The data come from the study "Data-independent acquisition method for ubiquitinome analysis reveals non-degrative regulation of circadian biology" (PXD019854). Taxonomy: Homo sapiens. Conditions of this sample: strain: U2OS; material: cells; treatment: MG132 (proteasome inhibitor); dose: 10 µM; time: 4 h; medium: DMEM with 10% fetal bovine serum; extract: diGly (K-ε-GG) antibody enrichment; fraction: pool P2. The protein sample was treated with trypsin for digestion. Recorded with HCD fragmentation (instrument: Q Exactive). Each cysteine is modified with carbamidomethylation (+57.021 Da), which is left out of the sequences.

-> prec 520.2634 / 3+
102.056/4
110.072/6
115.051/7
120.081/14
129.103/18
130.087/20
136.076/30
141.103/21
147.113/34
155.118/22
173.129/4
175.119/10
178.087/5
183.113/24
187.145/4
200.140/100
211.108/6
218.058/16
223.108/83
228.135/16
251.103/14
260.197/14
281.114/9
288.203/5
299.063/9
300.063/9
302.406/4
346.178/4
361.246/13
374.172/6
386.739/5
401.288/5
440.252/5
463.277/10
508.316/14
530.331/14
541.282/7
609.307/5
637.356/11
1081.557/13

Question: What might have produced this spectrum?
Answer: NISYSDK[GG]EFTIK [99%]

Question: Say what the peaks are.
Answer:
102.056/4 imm(E)
110.072/6 n/a
115.051/7 n/a
120.081/14 imm(F)
129.103/18 y(1)-H2O+
130.087/20 y(1)-NH3+
136.076/30 imm(Y)
141.103/21 n/a
147.113/34 y(1)+
155.118/22 n/a
173.129/4 n/a
175.119/10 n/a
178.087/5 n/a
183.113/24 n/a
187.145/4 n/a
200.140/100 a(2)+
211.108/6 b(2)-NH3+
218.058/16 n/a
223.108/83 int. SY-CO
228.135/16 b(2)+
251.103/14 int. SY
260.197/14 y(2)+
281.114/9 n/a
288.203/5 n/a
299.063/9 n/a
300.063/9 n/a
302.406/4 n/a
346.178/4 n/a
361.246/13 y(3)+
374.172/6 n/a
386.739/5 n/a
401.288/5 n/a
440.252/5 y(6)++
463.277/10 n/a
508.316/14 y(4)+
530.331/14 n/a
541.282/7 y(8)++
609.307/5 n/a
637.356/11 y(5)+
1081.557/13 y(8)+

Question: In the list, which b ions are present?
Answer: b2.

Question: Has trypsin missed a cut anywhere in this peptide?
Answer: None present.